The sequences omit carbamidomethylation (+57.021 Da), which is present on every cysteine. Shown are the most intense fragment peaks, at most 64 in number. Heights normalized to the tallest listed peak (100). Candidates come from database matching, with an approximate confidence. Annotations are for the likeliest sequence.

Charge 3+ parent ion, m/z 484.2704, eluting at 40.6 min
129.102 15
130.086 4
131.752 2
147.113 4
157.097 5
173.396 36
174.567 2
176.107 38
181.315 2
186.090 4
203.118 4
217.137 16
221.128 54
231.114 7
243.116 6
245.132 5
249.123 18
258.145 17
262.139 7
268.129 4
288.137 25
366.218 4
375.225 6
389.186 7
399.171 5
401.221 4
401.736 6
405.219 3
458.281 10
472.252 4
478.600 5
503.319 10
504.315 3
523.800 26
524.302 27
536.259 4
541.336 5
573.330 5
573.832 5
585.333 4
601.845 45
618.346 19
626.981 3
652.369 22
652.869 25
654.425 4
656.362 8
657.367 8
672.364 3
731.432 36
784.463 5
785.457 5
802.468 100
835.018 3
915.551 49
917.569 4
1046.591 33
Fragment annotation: 147.113 [y1 +K], 262.139 [y2 +D], 375.225 [y3 +L], 503.319 [y4 +K], 618.346 [y5 +D], 731.432 [y6 +L], 366.218 [y6++], 802.468 [y7 +A], 401.736 [y7++], 915.551 [y8 +I], 458.281 [y8++], 1046.591 [y9 +M], 523.800 [y9++], 573.330 [y10++ +V], 601.845 [y11++ +G], 652.369 [y12++ +T], 249.123 [b2 +FT], 405.219 [b4 +GV], 536.259 [b5 +M], 129.102 [y1-H2O], 130.086 [y1-NH3], 784.463 [y7-H2O], 231.114 [b2-H2O], 288.137 [b3-H2O], 221.128 [a2], 478.600 [prec-NH3+++], 157.097 [int. GV], 217.137 [int. MI-CO], 245.132 [int. MI], 258.145 [int. TGV], 389.186 [int. TGVM], 401.221 [int. GVMI], 524.302 [y9++ isotope], 573.832 [y10++ isotope], 652.869 [y12++ isotope]
Best hit: FTGVMIALDKLDK, 0.99
Molecular formula: C66H111N15O19S; Monoisotopic mass: 1449.7901 Da; Precursor error: -0.5 ppm; Matched intensity: 80%; Cleavages seen: 12 of 12; Protein: Histidine--tRNA ligase (hisS, A0A0D8FTV4); Residues: 193-205; Organism: Ferrimicrobium acidiphilum; Residues whose order the peaks leave open: none

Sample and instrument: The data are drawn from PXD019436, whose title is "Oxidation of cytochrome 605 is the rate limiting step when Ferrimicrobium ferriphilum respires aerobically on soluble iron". The sample under study is from Ferrimicrobium acidiphilum DSM 19497. Protein cleavage by trypsin. Spectra from Orbitrap Fusion, fragmentation method HCD.